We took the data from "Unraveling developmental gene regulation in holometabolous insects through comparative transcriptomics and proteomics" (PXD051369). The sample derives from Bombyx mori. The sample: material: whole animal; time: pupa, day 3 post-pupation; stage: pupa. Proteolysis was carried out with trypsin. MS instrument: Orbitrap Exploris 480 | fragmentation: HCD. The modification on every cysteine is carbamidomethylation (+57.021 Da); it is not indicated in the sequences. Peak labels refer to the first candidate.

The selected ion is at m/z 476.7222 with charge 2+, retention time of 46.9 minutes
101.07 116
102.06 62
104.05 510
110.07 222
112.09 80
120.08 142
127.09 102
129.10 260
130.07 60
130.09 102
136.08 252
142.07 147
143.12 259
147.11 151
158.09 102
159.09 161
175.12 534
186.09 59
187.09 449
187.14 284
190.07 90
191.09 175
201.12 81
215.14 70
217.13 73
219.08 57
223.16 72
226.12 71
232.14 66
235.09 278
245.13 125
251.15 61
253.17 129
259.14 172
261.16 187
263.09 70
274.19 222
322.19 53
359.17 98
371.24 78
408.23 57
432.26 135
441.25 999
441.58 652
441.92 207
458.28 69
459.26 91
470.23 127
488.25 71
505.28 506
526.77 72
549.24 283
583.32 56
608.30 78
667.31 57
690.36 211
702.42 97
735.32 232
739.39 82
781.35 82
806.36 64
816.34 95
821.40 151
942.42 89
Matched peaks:
- 147.11: y1
- 261.16: y2
- 408.23: y3
- 505.28: y4
- 690.36: y6
- 821.40: y7
- 263.09: b2
- 129.10: y1-H2O
- 130.09: y1-NH3
- 488.25: y4-NH3
- 235.09: a2
- 359.17: int PFN
- 101.07: imm. Q
- 104.05: imm. M
- 120.08: imm. F
Best match: MMGQPFNK
Probability correct: 0.99
Modified residues: none
Formula: C41H65N11O11S2
Calculated monoisotopic mass: 951.4306 Da
Error: -0.8 ppm
Explained intensity: 27%
Backbone bonds with an ion: 6 of 7
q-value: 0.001
Measured neutral mass: 951.430 Da
Residues the ladder does not order: G3-Q4